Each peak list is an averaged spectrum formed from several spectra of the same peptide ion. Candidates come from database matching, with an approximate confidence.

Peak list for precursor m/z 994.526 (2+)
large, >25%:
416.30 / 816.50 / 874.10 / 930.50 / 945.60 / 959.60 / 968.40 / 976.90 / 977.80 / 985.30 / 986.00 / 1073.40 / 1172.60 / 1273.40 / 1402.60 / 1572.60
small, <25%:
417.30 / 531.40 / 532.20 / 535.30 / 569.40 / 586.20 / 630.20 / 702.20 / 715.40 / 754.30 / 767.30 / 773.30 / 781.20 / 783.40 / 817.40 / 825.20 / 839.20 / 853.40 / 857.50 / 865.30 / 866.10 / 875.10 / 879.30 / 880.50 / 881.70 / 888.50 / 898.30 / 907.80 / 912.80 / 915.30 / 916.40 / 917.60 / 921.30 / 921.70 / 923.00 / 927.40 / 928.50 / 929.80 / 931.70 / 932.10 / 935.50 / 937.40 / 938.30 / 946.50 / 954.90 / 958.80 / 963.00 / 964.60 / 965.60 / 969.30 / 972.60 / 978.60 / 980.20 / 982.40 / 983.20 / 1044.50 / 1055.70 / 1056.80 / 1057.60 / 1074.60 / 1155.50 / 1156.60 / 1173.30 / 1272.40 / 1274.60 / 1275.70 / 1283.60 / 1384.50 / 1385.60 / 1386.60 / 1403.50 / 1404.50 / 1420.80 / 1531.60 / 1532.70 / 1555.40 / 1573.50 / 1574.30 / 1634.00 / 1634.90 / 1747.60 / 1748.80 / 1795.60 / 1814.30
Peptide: KLNTEETVQEWVDKIR
How sure: 0.99
Not ruled out: -
Calculated mass: 1987.0375 Da
Matched intensity: 36%
Bonds covered: 10 of 15
Peak assignments:
416.30 y3
531.40 y4
630.20 y5
945.60 y7
1073.40 y8
1402.60 y11
1531.60 y12
874.10 y14(2+)
930.50 y15(2+)
586.20 b5
715.40 b6
915.30 b8
1572.60 b13
927.40 y7-18
1055.70 y8-18
569.40 b5-17
816.50 y6 or b7
1155.50 b10-17 or y9-17
1172.60 y9 or b10
985.30 precursor-18(2+)
417.30 y3 isotope
916.40 b8 isotope
946.50 y7 isotope
1074.60 y8 isotope
1403.50 y11 isotope
1573.50 b13 isotope

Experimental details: Taxonomy: Escherichia coli. Fragmentation by CID. Low-resolution MS/MS; allow 0.5 m/z on fragment masses.